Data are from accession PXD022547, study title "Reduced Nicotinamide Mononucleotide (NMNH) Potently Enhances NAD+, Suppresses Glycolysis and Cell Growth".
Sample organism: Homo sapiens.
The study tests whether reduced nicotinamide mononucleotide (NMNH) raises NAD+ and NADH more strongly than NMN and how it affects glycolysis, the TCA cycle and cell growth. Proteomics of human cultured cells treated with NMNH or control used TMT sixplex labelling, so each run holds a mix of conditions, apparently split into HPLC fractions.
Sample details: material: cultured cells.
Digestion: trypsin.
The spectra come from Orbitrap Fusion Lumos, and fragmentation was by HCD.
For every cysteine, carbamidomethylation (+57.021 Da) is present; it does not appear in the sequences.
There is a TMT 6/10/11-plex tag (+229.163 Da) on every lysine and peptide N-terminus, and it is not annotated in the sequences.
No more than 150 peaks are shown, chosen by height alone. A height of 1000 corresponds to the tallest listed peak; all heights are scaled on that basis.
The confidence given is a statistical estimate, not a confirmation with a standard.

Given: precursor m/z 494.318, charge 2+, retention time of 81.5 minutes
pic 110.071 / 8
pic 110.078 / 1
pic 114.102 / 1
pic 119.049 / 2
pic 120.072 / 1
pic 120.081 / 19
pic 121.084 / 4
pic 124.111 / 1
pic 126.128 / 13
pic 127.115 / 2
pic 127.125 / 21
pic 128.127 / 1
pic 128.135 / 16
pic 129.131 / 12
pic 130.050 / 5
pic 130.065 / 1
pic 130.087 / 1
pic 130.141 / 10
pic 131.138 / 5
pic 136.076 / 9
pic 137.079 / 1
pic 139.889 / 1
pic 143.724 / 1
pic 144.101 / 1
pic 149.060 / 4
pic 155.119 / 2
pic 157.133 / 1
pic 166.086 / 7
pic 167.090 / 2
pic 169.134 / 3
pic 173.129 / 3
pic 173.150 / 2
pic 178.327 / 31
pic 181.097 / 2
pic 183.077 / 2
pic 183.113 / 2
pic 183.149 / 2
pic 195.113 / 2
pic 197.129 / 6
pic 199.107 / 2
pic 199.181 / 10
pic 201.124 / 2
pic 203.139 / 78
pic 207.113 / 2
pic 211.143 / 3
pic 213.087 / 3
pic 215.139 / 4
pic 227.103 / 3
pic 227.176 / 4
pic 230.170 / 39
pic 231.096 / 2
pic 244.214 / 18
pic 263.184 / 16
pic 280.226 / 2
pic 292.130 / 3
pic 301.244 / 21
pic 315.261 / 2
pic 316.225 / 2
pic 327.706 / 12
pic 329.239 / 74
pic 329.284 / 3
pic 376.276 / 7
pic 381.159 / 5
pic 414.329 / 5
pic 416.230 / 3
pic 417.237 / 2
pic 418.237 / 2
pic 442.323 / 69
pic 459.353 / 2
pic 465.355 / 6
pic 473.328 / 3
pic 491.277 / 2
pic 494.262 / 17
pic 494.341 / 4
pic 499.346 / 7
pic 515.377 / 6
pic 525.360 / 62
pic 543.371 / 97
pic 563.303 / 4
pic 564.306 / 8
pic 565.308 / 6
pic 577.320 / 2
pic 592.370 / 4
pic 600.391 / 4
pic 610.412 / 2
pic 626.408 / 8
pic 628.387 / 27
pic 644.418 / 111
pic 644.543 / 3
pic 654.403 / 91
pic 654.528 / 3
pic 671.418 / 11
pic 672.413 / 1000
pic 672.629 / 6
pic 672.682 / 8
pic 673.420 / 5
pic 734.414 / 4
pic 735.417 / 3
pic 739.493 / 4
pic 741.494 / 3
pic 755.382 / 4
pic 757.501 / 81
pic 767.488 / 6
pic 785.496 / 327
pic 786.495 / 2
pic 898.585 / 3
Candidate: VLTEIIA
Chance of being right: 98%
Also possible: none found
Modified residues: only the fixed ones
Chemical formula: C43[13C]4H83N8[15N]O13
Matched intensity: 85%
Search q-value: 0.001
Precursor neutral mass: 986.621 Da
Interpreted peaks:
- 126.128: tag reporter
- 127.125: tag reporter
- 128.127: tag reporter
- 128.135: tag reporter
- 129.131: tag reporter
- 130.141: tag reporter
- 131.138: tag reporter
- 197.129: internal LT-H2O
- 199.181: internal II-CO
- 203.139: y2
- 213.087: internal TE-H2O
- 215.139: internal LT
- 227.176: internal II
- 230.170: tag ion
- 231.096: internal TE
- 301.244: a1
- 316.225: y3
- 329.239: b1
- 414.329: a2
- 442.323: b2
- 515.377: a3
- 525.360: b3-H2O
- 543.371: b3
- 644.418: a4
- 654.403: b4-H2O
- 672.413: b4
- 673.420: b4 13C
- 757.501: a5
- 767.488: b5-H2O
- 785.496: b5
- 786.495: b5 13C
- 898.585: b6